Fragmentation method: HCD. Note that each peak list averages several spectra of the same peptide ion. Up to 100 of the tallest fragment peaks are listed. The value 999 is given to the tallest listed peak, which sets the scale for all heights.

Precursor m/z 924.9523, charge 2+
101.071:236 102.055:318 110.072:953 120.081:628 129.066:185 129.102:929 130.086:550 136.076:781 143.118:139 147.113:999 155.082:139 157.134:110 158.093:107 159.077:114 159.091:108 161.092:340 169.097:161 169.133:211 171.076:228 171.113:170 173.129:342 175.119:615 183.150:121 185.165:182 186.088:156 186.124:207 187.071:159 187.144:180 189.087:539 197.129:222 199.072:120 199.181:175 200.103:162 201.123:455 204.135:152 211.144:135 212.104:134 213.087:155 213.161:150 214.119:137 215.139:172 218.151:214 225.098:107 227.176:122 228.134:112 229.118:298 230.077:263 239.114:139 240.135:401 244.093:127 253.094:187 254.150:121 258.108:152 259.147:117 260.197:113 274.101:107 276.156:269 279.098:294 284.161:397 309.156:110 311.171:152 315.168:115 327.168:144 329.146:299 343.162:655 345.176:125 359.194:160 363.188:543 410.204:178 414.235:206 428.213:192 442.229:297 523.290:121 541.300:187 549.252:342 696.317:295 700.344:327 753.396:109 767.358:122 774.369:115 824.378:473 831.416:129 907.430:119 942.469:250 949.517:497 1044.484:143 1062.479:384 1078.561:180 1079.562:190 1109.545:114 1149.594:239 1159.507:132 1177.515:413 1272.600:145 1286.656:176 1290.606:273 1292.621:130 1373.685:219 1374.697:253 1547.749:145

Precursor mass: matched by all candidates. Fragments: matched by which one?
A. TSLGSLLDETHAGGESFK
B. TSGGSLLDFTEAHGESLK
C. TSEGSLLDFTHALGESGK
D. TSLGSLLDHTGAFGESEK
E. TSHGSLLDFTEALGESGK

D

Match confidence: 99%
Assigned peaks:
147.113	y1
276.156	y2
363.188	y3
549.252	y5
696.317	y6
767.358	y7
824.378	y8
1062.479	y10
1177.515	y11
1290.606	y12
1547.749	y15
774.369	y15²⁺
189.087	b2
359.194	b4
129.102	y1-H2O
130.086	y1-NH3
345.176	y3-H2O
1044.484	y10-H2O
1159.507	y11-H2O
1272.600	y12-H2O
171.076	b2-H2O
284.161	b3-H2O
428.213	b5-H2O
541.300	b6-H2O
161.092	a2
274.101	int GES
102.055	Imm-E
110.072	Imm-H
120.081	Imm-F